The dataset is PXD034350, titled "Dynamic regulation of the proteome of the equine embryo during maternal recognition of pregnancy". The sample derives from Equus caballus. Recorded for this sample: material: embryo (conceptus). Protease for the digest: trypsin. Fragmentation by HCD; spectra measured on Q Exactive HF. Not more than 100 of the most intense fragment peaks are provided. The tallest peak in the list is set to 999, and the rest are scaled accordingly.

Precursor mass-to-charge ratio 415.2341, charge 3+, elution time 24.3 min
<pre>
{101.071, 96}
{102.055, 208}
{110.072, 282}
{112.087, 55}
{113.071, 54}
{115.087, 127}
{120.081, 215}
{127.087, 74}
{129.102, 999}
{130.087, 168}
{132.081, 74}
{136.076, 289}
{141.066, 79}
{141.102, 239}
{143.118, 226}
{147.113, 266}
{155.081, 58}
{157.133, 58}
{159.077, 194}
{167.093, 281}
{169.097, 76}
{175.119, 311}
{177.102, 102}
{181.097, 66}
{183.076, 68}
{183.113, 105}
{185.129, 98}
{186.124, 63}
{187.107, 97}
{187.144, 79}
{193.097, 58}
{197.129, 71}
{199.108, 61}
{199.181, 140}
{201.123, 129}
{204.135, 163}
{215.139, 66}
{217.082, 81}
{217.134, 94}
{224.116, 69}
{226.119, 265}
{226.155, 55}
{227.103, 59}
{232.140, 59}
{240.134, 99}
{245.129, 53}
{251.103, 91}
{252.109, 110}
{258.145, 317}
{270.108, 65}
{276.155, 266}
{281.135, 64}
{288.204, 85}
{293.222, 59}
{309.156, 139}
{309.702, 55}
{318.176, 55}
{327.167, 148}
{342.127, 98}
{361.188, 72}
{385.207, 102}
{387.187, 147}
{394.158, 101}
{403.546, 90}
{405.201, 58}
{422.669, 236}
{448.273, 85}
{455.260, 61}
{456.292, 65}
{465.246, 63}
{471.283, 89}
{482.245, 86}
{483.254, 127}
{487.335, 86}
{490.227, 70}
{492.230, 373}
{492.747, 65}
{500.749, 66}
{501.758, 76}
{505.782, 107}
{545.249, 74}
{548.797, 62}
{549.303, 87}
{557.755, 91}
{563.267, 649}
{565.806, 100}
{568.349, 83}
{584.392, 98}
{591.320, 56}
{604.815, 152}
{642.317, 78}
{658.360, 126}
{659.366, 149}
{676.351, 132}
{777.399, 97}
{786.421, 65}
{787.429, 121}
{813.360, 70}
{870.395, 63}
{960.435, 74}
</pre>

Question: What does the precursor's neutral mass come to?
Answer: (m/z − 1.00728) × 3 = 1242.680 Da.

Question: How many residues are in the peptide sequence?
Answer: Number of residues: 11.

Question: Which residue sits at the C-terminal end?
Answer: K, lysine.

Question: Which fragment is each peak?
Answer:
147.113  y1 +K
276.155  y2 +E
405.201  y3 +E
492.230  y4 +S
563.267  y5 +A
676.351  y6 +L
777.399  y7 +T
501.758  y9 2+ +PQ
565.806  y10 2+ +K
568.349  b5
129.102  y1-H2O
130.087  y1-NH3
258.145  y2-H2O
387.187  y3-H2O
309.156  int. PQT-H2O
327.167  int. PQT
455.260  int. KPQT
101.071  Imm-Q
102.055  Imm-E

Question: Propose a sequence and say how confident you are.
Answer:
1) IKPQTLASEEK [0.99]

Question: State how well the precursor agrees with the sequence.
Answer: -1.2 ppm, based on a calculated m/z of 415.2346.

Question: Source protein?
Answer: Peroxiredoxin-like 2A (K9KC85), residues 79 to 89 (shared; other genes: 1).

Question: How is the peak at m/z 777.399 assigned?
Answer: m/z: 777.399 | Ion: y7 | Description: the last 7 residues (TLASEEK), charge 1+

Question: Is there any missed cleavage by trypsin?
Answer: Zero missed sites.